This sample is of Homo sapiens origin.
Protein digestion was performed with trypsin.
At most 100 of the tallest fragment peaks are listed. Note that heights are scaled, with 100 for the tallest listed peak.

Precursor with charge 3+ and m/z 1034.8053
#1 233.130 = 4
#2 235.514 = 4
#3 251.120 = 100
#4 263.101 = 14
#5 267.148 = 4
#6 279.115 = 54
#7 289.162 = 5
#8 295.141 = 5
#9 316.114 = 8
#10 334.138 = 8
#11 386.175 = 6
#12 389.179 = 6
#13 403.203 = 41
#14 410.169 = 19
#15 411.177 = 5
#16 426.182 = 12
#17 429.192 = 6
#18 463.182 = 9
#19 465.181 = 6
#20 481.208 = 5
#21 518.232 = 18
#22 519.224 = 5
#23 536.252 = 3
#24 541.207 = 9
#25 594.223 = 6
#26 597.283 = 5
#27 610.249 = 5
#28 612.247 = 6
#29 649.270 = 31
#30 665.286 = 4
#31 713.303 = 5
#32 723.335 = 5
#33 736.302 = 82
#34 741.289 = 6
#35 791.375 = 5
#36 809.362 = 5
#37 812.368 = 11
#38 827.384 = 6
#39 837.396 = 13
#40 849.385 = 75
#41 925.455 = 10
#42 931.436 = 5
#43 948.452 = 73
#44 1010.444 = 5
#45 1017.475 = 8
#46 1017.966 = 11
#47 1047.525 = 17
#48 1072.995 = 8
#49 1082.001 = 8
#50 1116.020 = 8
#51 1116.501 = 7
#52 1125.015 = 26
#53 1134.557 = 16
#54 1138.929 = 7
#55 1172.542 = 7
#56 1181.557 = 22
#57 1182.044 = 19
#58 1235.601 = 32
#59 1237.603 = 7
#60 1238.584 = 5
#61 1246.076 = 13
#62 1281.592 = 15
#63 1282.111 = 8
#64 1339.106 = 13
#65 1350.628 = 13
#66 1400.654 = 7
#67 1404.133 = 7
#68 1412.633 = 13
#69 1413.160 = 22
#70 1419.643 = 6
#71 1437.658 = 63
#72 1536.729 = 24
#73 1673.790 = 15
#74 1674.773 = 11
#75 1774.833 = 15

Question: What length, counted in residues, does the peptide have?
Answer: The peptide has 27 residues.

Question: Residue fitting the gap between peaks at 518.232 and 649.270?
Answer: The spacing comes out at 131.038. That corresponds to methionine (M), residue mass 131.040.

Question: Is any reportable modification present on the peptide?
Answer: None to report.

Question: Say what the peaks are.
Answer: 251.120 = a2+; 263.101 = int. FD; 267.148 = int. FF-CO; 279.115 = b2+; 289.162 = y2+; 295.141 = int. FF; 316.114 = int. DAE; 334.138 = int. FDA; 386.175 = y3-NH3+; 403.203 = y3+; 410.169 = int. FFD; 426.182 = b3+; 463.182 = int. FDAE; 481.208 = int. FFDA; 518.232 = y4+; 541.207 = b4+; 612.247 = b5+; 649.270 = y5+; 736.302 = y6+; 741.289 = b6+; 837.396 = y15++; 849.385 = y7+; 948.452 = y8+; 1017.475 = y18++; 1047.525 = y9+; 1116.501 = y20-NH3++; 1125.015 = y20++; 1134.557 = y10+; 1172.542 = y21-H2O++; 1181.557 = y21++; 1235.601 = y11+; 1246.076 = y22++; 1281.592 = y23++; 1339.106 = y24++; 1350.628 = y12+; 1404.133 = y25-NH3++; 1412.633 = y25++; 1419.643 = y13-H2O+; 1437.658 = y13+; 1536.729 = y14+; 1673.790 = y15+; 1774.833 = y16+

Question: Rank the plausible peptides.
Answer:
  MFFDAELSQMQTHVSDTSVVLSMDNNR | 99%

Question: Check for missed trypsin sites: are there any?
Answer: None present.

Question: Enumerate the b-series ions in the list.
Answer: b2, b3, b4, b5 and b6.

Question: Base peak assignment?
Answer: The ion observed at m/z 251.120 is a2+. It represents the first 2 residues (MF), charge 1+, minus CO.